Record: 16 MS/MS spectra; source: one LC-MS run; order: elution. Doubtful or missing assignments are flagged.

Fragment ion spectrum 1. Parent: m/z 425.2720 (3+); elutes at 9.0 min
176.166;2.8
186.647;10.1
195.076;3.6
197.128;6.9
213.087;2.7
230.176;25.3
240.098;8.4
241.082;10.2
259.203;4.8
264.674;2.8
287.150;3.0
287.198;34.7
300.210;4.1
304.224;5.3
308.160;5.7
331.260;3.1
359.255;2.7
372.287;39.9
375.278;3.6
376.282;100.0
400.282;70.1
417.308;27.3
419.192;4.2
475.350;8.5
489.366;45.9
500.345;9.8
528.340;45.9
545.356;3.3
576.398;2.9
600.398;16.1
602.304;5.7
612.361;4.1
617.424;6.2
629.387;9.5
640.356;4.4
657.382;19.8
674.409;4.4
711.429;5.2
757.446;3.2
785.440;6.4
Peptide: [TMT6plex]-GIQEQLK[TMT6plex] (confidence 0.98)
Fragment annotation:
* 259.203 = a1
* 287.198 = b1
* 359.255 = y1-NH3
* 372.287 = a2
* 376.282 = y1
* 400.282 = b2
* 489.366 = y2
* 500.345 = a3
* 528.340 = b3
* 600.398 = y3-NH3
* 617.424 = y3
* 629.387 = a4
* 640.356 = b4-NH3
* 657.382 = b4
* 757.446 = a5
* 785.440 = b5

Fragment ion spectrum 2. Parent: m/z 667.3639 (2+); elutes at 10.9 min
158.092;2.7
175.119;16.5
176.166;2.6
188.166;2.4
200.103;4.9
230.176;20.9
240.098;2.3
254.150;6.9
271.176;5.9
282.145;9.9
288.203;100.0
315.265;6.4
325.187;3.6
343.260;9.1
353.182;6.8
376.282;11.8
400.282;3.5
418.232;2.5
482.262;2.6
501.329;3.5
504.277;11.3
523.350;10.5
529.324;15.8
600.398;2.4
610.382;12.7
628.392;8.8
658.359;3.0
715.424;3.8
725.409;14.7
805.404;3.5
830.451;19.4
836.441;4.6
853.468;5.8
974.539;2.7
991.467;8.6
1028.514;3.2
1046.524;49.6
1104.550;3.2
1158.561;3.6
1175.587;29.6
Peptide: [TMT6plex]-LGEVSDTDIR (confidence 0.99)
Fragment annotation:
* 158.092 = y1-NH3
* 175.119 = y1
* 271.176 = y2-NH3
* 288.203 = y2
* 315.265 = a1
* 343.260 = b1
* 400.282 = b2
* 501.329 = a3
* 504.277 = y4
* 529.324 = b3
* 600.398 = a4
* 610.382 = b4-H2O
* 628.392 = b4
* 658.359 = p-H2O++
* 715.424 = b5
* 805.404 = y7
* 830.451 = b6
* 991.467 = y9
* 1028.514 = b8-H2O
* 1046.524 = b8

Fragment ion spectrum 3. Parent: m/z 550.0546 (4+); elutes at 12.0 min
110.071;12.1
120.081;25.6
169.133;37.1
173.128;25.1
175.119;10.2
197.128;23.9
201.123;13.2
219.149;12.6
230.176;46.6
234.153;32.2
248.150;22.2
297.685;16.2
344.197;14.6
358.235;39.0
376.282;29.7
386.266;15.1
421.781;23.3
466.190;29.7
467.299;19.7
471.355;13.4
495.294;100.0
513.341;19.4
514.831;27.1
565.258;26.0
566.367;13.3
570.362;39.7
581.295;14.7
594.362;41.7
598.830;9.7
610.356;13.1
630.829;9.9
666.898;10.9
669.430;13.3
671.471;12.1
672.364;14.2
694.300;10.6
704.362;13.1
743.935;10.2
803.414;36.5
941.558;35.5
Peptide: [TMT6plex]-QHVPVFVTDEM[Oxidation]VGHK[TMT6plex] (confidence 0.99)
Fragment annotation:
* 110.071 = imm H
* 120.081 = imm F
* 169.133 = int VP-CO
* 173.128 = int VT-CO
* 197.128 = int VP
* 201.123 = int VT
* 248.150 = b2++
* 297.685 = b3++
* 358.235 = b1
* 376.282 = y1
* 467.299 = a2
* 495.294 = b2
* 513.341 = y2
* 566.367 = a3
* 570.362 = y3
* 581.295 = y8++
* 594.362 = b3
* 598.830 = y9-CH4SO++
* 630.829 = y9++
* 669.430 = y4
* 672.364 = y10-CH4SO++
* 704.362 = y10++

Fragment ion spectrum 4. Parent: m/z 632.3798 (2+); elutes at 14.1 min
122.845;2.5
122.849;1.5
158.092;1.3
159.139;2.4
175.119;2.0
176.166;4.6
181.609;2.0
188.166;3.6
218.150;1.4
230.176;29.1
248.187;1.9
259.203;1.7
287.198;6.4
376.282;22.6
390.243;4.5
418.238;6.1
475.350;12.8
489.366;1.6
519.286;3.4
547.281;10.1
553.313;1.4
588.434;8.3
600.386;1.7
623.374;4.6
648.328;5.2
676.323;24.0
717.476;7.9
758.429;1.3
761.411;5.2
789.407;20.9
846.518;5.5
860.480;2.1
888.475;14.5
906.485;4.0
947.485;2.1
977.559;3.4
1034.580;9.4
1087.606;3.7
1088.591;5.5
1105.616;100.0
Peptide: [TMT6plex]-GMEEIVK[TMT6plex] (confidence 0.99)
Fragment annotation:
* 259.203 = a1
* 287.198 = b1
* 376.282 = y1
* 390.243 = a2
* 418.238 = b2
* 475.350 = y2
* 519.286 = a3
* 547.281 = b3
* 588.434 = y3
* 623.374 = p-H2O++
* 648.328 = a4
* 676.323 = b4
* 717.476 = y4
* 761.411 = a5
* 789.407 = b5
* 846.518 = y5
* 860.480 = a6
* 888.475 = b6
* 977.559 = y6

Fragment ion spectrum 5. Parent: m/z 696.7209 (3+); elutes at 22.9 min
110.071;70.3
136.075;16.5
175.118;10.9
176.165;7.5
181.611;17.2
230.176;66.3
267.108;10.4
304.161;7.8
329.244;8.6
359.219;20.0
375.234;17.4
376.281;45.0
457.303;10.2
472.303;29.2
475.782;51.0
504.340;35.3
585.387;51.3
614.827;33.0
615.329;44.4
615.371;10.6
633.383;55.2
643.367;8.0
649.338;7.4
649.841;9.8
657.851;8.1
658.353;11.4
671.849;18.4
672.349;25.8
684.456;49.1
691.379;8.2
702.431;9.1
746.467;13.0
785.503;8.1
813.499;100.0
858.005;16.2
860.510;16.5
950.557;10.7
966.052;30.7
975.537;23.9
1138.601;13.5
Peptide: [TMT6plex]-EILVEHYDNIEQK[TMT6plex] (confidence 0.99)
Fragment annotation:
* 110.071 = imm H
* 136.075 = imm Y
* 359.219 = b1
* 376.281 = y1
* 472.303 = b2
* 475.782 = b6++
* 504.340 = y2
* 585.387 = b3
* 614.827 = b8++
* 615.329 = b8++ 13C
* 615.371 = y3-H2O
* 633.383 = y3
* 671.849 = b9++
* 672.349 = b9++ 13C
* 684.456 = b4
* 746.467 = y4
* 785.503 = a5
* 813.499 = b5
* 860.510 = y5
* 950.557 = b6
* 975.537 = y6
* 1138.601 = y7

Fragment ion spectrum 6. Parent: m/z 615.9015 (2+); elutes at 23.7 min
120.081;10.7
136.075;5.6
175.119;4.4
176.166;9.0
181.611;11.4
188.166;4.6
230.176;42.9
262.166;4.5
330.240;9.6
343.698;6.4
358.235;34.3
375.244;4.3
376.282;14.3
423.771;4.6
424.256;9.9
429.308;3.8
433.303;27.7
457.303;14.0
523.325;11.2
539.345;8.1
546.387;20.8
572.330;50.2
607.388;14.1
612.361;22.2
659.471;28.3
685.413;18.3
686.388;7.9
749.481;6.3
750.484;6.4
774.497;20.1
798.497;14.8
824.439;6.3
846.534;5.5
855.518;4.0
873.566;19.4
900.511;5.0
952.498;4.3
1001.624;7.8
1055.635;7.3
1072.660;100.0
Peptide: [TMT6plex]-QVDILGK[TMT6plex] (confidence 0.99)
Fragment annotation:
* 330.240 = y4++
* 358.235 = b1
* 376.282 = y1
* 429.308 = a2
* 433.303 = y2
* 457.303 = b2
* 546.387 = y3
* 572.330 = b3
* 607.388 = p-NH3++
* 659.471 = y4
* 685.413 = b4
* 774.497 = y5
* 798.497 = b5
* 855.518 = b6
* 873.566 = y6

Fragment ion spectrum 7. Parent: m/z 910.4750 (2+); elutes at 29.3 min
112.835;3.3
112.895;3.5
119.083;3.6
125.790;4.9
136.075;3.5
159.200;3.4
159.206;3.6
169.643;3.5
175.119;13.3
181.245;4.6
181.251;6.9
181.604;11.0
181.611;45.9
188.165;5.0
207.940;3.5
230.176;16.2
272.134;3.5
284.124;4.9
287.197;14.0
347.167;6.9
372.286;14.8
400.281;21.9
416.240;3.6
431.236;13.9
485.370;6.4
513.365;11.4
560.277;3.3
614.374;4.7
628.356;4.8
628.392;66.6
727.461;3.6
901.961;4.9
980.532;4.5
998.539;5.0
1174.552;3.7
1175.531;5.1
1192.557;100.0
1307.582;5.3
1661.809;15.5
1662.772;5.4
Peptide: [TMT6plex]-GLIDPGESVYEAANR (confidence 0.99)
Fragment annotation:
* 136.075 = imm Y
* 175.119 = y1
* 272.134 = y2-NH3
* 284.124 = int PGE
* 287.197 = b1
* 372.286 = a2
* 400.281 = b2
* 431.236 = y4
* 485.370 = a3
* 513.365 = b3
* 560.277 = y5
* 628.392 = b4
* 901.961 = p-NH3++
* 980.532 = b8-H2O
* 998.539 = b8
* 1174.552 = y11-H2O
* 1175.531 = y11-NH3
* 1192.557 = y11
* 1307.582 = y12

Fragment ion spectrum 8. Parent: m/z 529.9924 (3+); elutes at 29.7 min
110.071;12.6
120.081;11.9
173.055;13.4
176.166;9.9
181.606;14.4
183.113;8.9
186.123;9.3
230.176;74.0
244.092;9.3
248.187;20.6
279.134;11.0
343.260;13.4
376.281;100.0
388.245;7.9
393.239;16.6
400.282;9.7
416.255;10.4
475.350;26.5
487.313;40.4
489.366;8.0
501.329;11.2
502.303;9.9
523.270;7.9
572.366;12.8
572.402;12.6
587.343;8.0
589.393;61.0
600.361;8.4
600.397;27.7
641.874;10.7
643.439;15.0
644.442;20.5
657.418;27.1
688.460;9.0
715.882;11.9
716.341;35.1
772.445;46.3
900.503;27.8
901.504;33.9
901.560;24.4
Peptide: [TMT6plex]-LIASGTPDDLK[TMT6plex] (confidence 0.45) / [TMT6plex]-IGAEPGLGSTVK[TMT6plex] isolated at M+1 (confidence 0.25) / anything else (confidence 0.30)
Fragment annotation (top candidate):
* 343.260 = b1
* 376.281 = y1
* 489.366 = y2
* 900.503 = y6-NH3

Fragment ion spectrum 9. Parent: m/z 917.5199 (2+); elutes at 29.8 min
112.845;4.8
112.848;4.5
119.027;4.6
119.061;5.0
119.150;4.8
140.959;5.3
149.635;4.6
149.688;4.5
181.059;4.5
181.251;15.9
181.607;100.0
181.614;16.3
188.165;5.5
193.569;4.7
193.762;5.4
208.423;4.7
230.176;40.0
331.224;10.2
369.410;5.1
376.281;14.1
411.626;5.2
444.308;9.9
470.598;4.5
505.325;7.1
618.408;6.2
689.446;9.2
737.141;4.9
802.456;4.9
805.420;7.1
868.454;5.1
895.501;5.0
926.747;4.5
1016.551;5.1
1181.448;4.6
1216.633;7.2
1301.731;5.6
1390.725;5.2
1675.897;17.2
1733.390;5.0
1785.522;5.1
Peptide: [TMT6plex]-TLTQEDVEALEK[TMT6plex] (confidence 0.99)
Fragment annotation:
* 331.224 = b1
* 376.281 = y1
* 444.308 = b2
* 505.325 = y2
* 618.408 = y3
* 689.446 = y4
* 802.456 = b5
* 1016.551 = b7
* 1216.633 = b9
* 1390.725 = y10

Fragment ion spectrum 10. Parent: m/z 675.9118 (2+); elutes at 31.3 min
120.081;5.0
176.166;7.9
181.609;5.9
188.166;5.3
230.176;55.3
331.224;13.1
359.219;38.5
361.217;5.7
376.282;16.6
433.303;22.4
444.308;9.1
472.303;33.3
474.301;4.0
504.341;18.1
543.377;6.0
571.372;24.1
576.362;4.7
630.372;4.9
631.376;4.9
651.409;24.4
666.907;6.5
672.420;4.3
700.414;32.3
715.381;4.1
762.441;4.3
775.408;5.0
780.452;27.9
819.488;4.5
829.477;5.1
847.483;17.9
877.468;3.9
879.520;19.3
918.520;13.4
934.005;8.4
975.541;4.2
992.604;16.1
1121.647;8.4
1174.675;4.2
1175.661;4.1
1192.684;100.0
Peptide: [TMT6plex]-ELVEFAGK[TMT6plex] (confidence 0.99)
Fragment annotation:
* 120.081 = imm F
* 331.224 = a1
* 359.219 = b1
* 376.282 = y1
* 433.303 = y2
* 444.308 = a2
* 472.303 = b2
* 504.341 = y3
* 543.377 = a3
* 571.372 = b3
* 651.409 = y4
* 666.907 = p-H2O++
* 672.420 = a4
* 700.414 = b4
* 762.441 = y5-H2O
* 780.452 = y5
* 819.488 = a5
* 829.477 = b5-H2O
* 847.483 = b5
* 879.520 = y6
* 918.520 = b6
* 975.541 = b7
* 992.604 = y7

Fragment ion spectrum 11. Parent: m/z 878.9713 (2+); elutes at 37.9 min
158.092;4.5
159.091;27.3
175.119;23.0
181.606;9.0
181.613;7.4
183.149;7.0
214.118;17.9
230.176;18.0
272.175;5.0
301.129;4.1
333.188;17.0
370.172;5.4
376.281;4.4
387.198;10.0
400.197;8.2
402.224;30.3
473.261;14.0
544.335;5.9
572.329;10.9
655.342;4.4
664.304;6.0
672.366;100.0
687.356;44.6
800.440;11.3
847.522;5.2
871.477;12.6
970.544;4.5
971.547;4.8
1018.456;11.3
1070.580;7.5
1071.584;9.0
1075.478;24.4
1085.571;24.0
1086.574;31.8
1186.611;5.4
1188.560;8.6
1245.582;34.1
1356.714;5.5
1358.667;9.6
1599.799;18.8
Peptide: [TMT6plex]-GDAVDIAVDPIEGTR (confidence 0.99)
Fragment annotation:
* 158.092 = y1-NH3
* 175.119 = y1
* 333.188 = y3
* 402.224 = b2
* 473.261 = b3
* 544.335 = a4
* 572.329 = b4
* 655.342 = y6-NH3
* 672.366 = y6
* 687.356 = b5
* 800.440 = b6
* 871.477 = b7
* 970.544 = b8
* 971.547 = b8 13C
* 1070.580 = y10
* 1071.584 = y10 13C
* 1085.571 = b9
* 1086.574 = b9 13C

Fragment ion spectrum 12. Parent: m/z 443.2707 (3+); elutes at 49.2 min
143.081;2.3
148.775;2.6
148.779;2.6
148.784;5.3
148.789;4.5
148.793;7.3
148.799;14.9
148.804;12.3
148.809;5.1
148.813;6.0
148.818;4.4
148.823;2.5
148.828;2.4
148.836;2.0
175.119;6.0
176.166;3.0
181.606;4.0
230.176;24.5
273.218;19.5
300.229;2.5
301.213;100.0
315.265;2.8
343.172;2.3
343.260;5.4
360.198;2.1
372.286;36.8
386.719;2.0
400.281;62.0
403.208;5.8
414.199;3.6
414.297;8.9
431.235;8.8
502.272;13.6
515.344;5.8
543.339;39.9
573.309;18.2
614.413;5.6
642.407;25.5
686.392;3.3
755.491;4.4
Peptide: [TMT6plex]-LAEVLAAANAR (confidence 0.99)
Fragment annotation:
* 175.119 = y1
* 343.172 = y3-NH3
* 360.198 = y3
* 414.297 = b2
* 431.235 = y4
* 502.272 = y5
* 515.344 = a3
* 543.339 = b3
* 573.309 = y6
* 642.407 = b4
* 686.392 = y7
* 755.491 = b5

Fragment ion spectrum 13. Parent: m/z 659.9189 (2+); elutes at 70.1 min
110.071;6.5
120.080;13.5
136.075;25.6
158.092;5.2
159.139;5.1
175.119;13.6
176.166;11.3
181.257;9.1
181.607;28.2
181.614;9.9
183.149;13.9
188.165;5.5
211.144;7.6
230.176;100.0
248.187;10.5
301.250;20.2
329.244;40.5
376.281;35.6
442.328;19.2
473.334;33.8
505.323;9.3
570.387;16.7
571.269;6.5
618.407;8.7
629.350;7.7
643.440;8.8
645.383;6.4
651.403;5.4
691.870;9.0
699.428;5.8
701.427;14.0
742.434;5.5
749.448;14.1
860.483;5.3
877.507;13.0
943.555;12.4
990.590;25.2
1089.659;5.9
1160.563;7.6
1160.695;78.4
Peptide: [TMT6plex]-VLQMLEK[TMT6plex] (confidence 0.99)
Fragment annotation:
* 301.250 = a1
* 329.244 = b1
* 376.281 = y1
* 442.328 = b2
* 505.323 = y2
* 570.387 = b3
* 618.407 = y3
* 651.403 = p-NH3++
* 701.427 = b4
* 749.448 = y4
* 860.483 = y5-NH3
* 877.507 = y5
* 943.555 = b6
* 990.590 = y6

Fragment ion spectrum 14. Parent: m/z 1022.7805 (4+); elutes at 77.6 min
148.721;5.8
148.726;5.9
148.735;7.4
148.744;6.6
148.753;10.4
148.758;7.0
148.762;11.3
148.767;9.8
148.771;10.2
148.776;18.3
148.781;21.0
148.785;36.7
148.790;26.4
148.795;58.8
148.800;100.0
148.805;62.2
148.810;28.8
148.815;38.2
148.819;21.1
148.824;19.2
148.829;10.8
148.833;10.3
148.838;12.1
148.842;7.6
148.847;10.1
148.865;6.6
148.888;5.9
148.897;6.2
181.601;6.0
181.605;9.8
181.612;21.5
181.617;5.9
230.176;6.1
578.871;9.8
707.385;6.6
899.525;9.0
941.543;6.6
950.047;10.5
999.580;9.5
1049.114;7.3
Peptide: [TMT6plex]-GWQVVK[TMT6plex]PGTVATDTVVNTGAEGGPDAENGDTGQFVR (confidence 0.60) / anything else (confidence 0.40)
Fragment annotation:
* 578.871 = b6++
* 707.385 = y6
* 899.525 = b13++
* 941.543 = b14-NH3++
* 950.047 = b14++
* 999.580 = b15++
* 1049.114 = b16++

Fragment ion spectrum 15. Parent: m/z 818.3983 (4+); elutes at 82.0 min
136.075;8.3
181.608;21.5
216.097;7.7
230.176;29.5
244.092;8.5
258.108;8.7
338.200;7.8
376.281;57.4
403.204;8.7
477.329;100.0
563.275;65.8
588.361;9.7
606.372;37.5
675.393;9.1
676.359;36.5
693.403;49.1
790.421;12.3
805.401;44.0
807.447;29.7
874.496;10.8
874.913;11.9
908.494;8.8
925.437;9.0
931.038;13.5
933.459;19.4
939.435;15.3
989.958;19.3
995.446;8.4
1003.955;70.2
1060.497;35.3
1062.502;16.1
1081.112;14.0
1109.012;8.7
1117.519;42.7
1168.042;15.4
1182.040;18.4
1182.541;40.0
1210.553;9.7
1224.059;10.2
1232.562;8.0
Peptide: [TMT6plex]-SMDLEQEC[Carbamidomethyl]EQLREELNETNSETK[TMT6plex] (confidence 0.99)
Fragment annotation:
* 216.097 = int TN
* 244.092 = int NE
* 258.108 = int EQ
* 338.200 = y4-H2O++
* 376.281 = y1
* 477.329 = y2
* 563.275 = b3
* 588.361 = y3-H2O
* 606.372 = y3
* 675.393 = y4-H2O
* 676.359 = b4
* 693.403 = y4
* 790.421 = y5-NH3
* 805.401 = b5
* 807.447 = y5
* 874.913 = b12++
* 908.494 = y6
* 933.459 = b6
* 939.435 = b13++
* 995.446 = b14-NH3++
* 1003.955 = b14++
* 1060.497 = b15++
* 1062.502 = b7
* 1109.012 = b16-NH3++
* 1117.519 = b16++
* 1182.040 = b17++
* 1182.541 = b17++ 13C
* 1224.059 = b18-NH3++
* 1232.562 = b18++

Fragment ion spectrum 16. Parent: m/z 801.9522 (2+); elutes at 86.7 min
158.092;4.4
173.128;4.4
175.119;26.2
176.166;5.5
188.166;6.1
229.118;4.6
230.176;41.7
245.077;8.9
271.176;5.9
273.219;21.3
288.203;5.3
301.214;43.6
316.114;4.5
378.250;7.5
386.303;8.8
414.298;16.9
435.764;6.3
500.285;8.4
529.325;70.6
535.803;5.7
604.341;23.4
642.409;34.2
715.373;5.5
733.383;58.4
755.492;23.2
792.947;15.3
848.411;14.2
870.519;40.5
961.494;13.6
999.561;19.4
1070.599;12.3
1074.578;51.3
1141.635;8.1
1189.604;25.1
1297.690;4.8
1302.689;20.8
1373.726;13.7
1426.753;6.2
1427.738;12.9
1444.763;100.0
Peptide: [TMT6plex]-AIDLIDEAASSIR (confidence 0.99)
Fragment annotation:
* 158.092 = y1-NH3
* 175.119 = y1
* 229.118 = int ID
* 245.077 = int DE
* 271.176 = y2-NH3
* 288.203 = y2
* 316.114 = int DEA
* 604.341 = y6
* 642.409 = b4
* 715.373 = y7-H2O
* 733.383 = y7
* 755.492 = b5
* 792.947 = p-H2O++
* 848.411 = y8
* 870.519 = b6
* 961.494 = y9
* 999.561 = b7
* 1070.599 = b8
* 1074.578 = y10
* 1141.635 = b9
* 1189.604 = y11
* 1297.690 = b11-H2O
* 1302.689 = y12

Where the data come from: Taxonomy: Escherichia coli. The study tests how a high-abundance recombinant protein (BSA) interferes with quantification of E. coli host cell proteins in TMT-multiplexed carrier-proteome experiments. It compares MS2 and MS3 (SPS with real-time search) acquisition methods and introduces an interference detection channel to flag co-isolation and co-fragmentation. Sample conditions: strain: DH5-alpha; material: cell lysate digest; medium: LB broth. Digest: trypsin. Instrument and fragmentation method: Orbitrap Fusion, HCD.